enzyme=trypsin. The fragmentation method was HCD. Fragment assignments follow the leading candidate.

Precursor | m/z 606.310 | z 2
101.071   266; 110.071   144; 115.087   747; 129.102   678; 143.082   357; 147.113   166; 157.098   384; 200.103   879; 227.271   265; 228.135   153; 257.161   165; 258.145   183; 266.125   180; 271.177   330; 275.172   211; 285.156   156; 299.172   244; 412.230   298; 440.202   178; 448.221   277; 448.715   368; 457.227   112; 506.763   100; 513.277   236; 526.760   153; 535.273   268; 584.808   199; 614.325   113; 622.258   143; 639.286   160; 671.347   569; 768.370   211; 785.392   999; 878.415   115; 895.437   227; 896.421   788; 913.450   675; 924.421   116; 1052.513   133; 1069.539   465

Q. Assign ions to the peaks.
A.
785.392,y7
200.103,b2
896.421,y8-NH3
115.087,a1
129.102,y1-H2O
913.450,y8
671.347,y6
1069.539,y10
157.098,internal-GV
448.715,y8-NH3 2+
143.082,b1
271.177,a3
412.230,y3
448.221,y8-H2O 2+
535.273,y10 2+
101.071,imm Q
299.172,b3
513.277,y4
895.437,y8-H2O
275.172,y2
768.370,y7-NH3
258.145,y2-NH3
266.125,internal-HQ
147.113,y1
257.161,y2-H2O
285.156,internal-GVQ
228.135,internal-VQ
526.760,y10-NH3 2+
110.071,imm H
1052.513,y10-NH3
614.325,y5
457.227,y8 2+
506.763,y9 2+

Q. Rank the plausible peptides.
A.
1) (+43.01)-VGVQNGTTHQK, probability 90%

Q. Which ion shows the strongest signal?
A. The peak at m/z 785.392 is assigned to y7, which represents the last 7 residues (NGTTHQK), charge 1+.